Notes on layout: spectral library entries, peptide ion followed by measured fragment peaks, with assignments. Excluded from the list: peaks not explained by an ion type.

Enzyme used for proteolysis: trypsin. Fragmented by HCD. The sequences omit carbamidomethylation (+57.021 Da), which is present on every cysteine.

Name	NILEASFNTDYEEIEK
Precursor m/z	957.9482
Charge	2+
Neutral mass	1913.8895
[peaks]
#1 136.075 [15] = Imm-Y
#2 147.112 [7] = y1
#3 200.139 [100] = a2
#4 215.138 [11] = internal LE-CO
#5 216.097 [8] = internal NT
#6 227.174 [3] = internal IL
#7 228.133 [50] = b2
#8 243.133 [19] = internal LE
#9 258.144 [9] = y2-H2O
#10 259.090 [3] = internal EE
#11 262.118 [4] = internal FN
#12 276.154 [8] = y2
#13 293.112 [4] = internal YE
#14 314.170 [7] = internal LEA
#15 323.208 [4] = b3-H2O
#16 331.126 [3] = internal NTD
#17 341.217 [16] = b3
#18 389.237 [6] = y3
#19 422.154 [4] = internal YEE
#20 470.263 [3] = b4
#21 500.272 [3] = y4-H2O
#22 518.280 [7] = y4
#23 647.324 [4] = y5
#24 810.387 [6] = y6
#25 925.412 [4] = y7
#26 1026.458 [4] = y8
#27 1140.501 [3] = y9
#28 1287.567 [3] = y10
#29 1374.601 [4] = y11
#30 1445.644 [4] = y12
Estimated confidence: 99%

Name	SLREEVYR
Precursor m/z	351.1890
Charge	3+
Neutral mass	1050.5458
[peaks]
#1 84.045 [24] = Imm-E-H2O
#2 86.097 [100] = Imm-L/I
#3 102.055 [12] = Imm-E
#4 112.087 [14] = Imm-R-NH3
#5 136.076 [31] = Imm-Y
#6 158.092 [12] = y1-NH3
#7 173.128 [29] = a2
#8 175.119 [39] = y1
#9 286.151 [4] = internal RE
#10 321.154 [5] = y2-NH3
#11 338.182 [19] = y2
#12 426.222 [12] = y6++
#13 437.250 [7] = y3
#14 482.763 [8] = y7++
#15 587.317 [5] = a5
#16 615.308 [4] = b5
Estimated confidence: 99%

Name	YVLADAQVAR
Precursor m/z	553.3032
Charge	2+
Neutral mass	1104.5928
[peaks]
#1 84.045 [17] = Imm-Q-NH3
#2 86.097 [100] = Imm-L/I
#3 101.071 [8] = Imm-Q
#4 136.076 [81] = Imm-Y
#5 157.134 [5] = internal LA-CO
#6 158.092 [5] = y1-NH3
#7 175.119 [22] = y1
#8 185.129 [4] = internal LA
#9 235.144 [40] = a2
#10 263.138 [11] = b2
#11 544.319 [15] = y5
#12 730.385 [9] = y7
#13 843.468 [15] = y8
Estimated confidence: 99%